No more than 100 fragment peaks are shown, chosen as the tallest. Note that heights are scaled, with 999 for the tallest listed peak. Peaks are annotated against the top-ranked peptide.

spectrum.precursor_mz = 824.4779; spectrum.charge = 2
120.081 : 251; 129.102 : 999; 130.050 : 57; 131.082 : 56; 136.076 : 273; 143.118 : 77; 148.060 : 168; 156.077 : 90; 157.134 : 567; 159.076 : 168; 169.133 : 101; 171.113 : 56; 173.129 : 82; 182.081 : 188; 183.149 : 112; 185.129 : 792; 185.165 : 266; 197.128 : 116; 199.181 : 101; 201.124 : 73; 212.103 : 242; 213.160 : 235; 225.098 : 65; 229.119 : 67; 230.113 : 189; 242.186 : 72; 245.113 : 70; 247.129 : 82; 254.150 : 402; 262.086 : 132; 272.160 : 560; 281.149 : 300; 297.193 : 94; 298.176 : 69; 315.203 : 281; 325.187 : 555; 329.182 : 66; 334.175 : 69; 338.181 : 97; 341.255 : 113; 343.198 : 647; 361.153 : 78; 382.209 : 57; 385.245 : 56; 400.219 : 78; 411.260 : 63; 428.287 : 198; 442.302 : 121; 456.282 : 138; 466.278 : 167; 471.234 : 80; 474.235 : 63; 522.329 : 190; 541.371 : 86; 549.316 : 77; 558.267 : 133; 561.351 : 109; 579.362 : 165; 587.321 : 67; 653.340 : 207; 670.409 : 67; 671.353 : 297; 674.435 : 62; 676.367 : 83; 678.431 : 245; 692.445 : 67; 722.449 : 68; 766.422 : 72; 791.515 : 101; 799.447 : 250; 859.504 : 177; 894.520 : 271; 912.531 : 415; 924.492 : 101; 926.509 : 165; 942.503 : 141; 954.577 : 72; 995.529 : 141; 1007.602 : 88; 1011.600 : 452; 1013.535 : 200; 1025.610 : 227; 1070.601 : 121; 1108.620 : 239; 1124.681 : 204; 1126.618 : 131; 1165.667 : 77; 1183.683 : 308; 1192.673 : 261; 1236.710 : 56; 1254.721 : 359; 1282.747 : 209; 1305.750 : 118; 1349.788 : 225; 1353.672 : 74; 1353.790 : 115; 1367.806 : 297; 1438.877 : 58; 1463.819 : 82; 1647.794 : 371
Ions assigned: 182.081 y1 +Y | 281.149 y2 +V | 522.329 y4 +KI | 722.449 y6 +SI | 859.504 y7 +H | 1192.673 y10 +GYL | 1305.750 y11 +L | 1463.819 y13 +SA | 185.129 b2 +IA | 272.160 b3 +S | 343.198 b4 +A | 456.282 b5 +L | 676.367 b7 +GY | 926.509 b9 +LH | 1013.535 b10 +S | 1126.618 b11 +I | 1254.721 b12 +K | 1367.806 b13 +I | 954.577 y8-H2O | 254.150 b3-H2O | 325.187 b4-H2O | 995.529 b10-H2O | 1108.620 b11-H2O | 1236.710 b12-H2O | 1349.788 b13-H2O | 157.134 a2 | 315.203 a4 | 428.287 a5 | 131.082 AS-CO internal | 143.118 LG-CO internal | 159.076 AS internal | 171.113 LG internal | 173.129 SI-CO internal | 185.165 IV-CO internal | 201.124 SI internal | 212.103 ASA-H2O internal | 213.160 IV internal | 225.098 HS internal | 230.113 ASA internal | 242.186 IK internal | 329.182 SALG internal | 334.175 LGY internal | 338.181 LHS internal | 341.255 KIV internal | 442.302 SIKI internal | 466.278 HSIK internal | 471.234 GYLH internal | 136.076 Imm-Y
Peptide: IASALGYLHSIKIVY
Estimated confidence: 99%
Modifications: none
Molecular formula: C79H126N18O20
Monoisotopic mass: 1646.9396 Da
Intensity explained: 55%
Backbone bonds with an ion: 12 of 14
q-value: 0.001
Species: Homo sapiens
Measured neutral mass: 1646.941 Da
Peptide ends: one end was not made by the enzyme
Order not fixed by the main ion series: I1-A2, G6-Y7

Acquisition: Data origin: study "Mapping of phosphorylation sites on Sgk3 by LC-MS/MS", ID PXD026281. The sample analysed here came from Homo sapiens. The study maps phosphorylation sites on recombinant human Sgk3 kinase purified from two expression hosts, insect Sf9 cells and human HEK 293T cells, to check stimulation loop, turn motif and hydrophobic motif phosphorylation. Each purified protein was digested with GluC and analysed by LC-MS/MS. The proteins were cleaved with Glu-C. Instrument = Q Exactive. The peak lists were processed by MaxQuant, which moves fragments of known charge to their 1+ m/z.